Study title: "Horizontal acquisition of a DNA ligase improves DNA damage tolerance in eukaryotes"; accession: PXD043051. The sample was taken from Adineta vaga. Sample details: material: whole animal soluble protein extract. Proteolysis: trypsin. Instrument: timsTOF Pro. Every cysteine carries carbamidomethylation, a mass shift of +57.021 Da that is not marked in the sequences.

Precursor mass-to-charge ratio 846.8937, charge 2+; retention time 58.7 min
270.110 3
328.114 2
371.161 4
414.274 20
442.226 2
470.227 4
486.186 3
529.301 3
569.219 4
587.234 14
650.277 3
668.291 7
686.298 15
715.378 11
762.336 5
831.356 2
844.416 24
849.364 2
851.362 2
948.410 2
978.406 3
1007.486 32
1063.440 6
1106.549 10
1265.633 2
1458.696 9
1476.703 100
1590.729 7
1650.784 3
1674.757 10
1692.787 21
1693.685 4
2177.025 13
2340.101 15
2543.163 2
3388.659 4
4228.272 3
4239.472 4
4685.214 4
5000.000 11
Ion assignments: [(270.11, "internal PDG"), (328.11, "internal DPD"), (414.27, "y(4)"), (470.23, "internal PDGTV"), (486.19, "b(5)"), (529.30, "y(5)"), (569.22, "b(6)-H2O"), (587.23, "b(6)"), (668.29, "b(7)-H2O"), (686.30, "b(7)"), (715.38, "y(6)"), (831.36, "b(8)-H2O"), (844.42, "y(7)"), (849.36, "b(8)"), (978.41, "b(9)"), (1007.49, "y(8)"), (1106.55, "y(9)"), (1458.70, "y(13)-H2O"), (1476.70, "y(13)"), (1692.79, "p")]
Peptide call: TDPDGTVYEWDPAVK
Match confidence: near certain
Next best: none in contention
Mods: none
Chemical formula: C76H109N17O27
Calculated monoisotopic mass: 1691.7679 Da
Share of listed intensity explained: 74%
Cleavages seen: 8 of 14
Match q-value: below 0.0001
Neutral mass: 1691.773 Da